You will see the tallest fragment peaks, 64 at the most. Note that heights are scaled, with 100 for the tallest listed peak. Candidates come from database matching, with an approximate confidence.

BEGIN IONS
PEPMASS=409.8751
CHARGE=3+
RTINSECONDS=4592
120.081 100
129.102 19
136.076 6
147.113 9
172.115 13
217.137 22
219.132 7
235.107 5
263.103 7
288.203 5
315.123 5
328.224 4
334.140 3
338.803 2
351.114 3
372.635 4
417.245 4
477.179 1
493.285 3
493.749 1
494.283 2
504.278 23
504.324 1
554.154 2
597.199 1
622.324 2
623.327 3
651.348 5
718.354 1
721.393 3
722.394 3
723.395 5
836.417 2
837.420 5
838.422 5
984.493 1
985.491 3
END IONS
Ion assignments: 147.113: y1+ | 493.285: y4+ | 622.324: y5+ | 721.393: y6+ | 836.417: y7+ | 129.102: y1-H2O+ | 217.137: a2+ | 235.107: FD-CO internal | 263.103: FD internal | 120.081: imm(F)
First choice: MIFDVESMKK (prob. 99%)
Modified residues: none | Molecular formula: C54H90N12O16S2 | Theoretical neutral mass: 1226.6039 Da | Mass error: -0.4 ppm | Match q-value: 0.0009 | Precursor neutral mass: 1226.603 Da

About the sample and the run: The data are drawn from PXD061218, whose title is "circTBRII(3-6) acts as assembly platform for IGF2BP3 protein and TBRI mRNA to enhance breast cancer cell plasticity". Sample species: Homo sapiens. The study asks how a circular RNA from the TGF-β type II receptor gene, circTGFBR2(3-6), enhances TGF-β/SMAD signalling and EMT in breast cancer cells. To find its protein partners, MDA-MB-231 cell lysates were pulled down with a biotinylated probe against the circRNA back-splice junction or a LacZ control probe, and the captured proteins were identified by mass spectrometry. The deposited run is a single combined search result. Sample conditions: strain: MDA-MB-231; material: cell lysate; extract: RNA pull-down with biotinylated antisense probe, on-bead tryptic digest. The proteins were cleaved with trypsin. MS/MS on Orbitrap Exploris 480, fragmentation by HCD.